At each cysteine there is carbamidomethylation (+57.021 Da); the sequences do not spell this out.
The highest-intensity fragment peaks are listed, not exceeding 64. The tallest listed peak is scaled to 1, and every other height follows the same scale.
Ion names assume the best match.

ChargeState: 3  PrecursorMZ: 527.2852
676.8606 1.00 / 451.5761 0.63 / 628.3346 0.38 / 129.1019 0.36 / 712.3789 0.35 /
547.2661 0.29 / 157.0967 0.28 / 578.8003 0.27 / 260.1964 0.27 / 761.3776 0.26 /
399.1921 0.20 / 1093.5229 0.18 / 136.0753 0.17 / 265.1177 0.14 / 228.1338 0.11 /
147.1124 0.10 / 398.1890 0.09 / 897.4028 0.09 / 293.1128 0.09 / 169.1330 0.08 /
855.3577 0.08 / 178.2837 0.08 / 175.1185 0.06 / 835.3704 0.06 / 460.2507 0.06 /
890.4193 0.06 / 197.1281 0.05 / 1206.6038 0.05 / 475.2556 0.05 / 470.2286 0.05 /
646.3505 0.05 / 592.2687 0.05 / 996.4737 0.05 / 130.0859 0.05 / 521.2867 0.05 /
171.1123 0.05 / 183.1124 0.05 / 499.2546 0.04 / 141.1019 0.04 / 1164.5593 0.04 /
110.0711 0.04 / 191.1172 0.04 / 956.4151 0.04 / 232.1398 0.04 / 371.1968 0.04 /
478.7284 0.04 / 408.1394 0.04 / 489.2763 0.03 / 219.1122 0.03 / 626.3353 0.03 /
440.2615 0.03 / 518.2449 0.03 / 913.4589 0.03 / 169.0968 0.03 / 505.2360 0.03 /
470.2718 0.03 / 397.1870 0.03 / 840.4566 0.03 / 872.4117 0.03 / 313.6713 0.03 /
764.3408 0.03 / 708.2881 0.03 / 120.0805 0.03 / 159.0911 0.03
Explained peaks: 147.1124: y1+, 260.1964: y2+, 913.4589: y8+, 578.8003: y10++, 628.3346: y11++, 676.8606: y12++, 451.5761: y12+++, 712.3789: y13++, 475.2556: y13+++, 157.0967: b2+, 228.1338: b3+, 130.0859: y1-NH3+, 129.1019: a2+, 521.2867: parent-H2O+++, 141.1019: int AP-CO, 169.0968: int AP, 169.1330: int PV-CO, 171.1123: int VA, 197.1281: int PV, 440.2615: int PVSR
Sequence: GVAPVSRPPEQSDLK
Probability: 99%
Mods: none
Intensity explained: 59%
Backbone bonds with an ion: 7 of 14
Source protein: Transmembrane protein 131-like (TMEM131L, A2VDJ0)
Residues: 1224-1238
Observed mass: 1578.834 Da

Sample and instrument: Sampled organism(s): Homo sapiens. Sample conditions: strain: U2OS; material: cells; genotype: overexpression of TMEM55B-GFP; extract: GFP immunoprecipitation, gel bands. Digest: trypsin. The peptide ions were fragmented by HCD; the mass spectrometer was Orbitrap Fusion Lumos.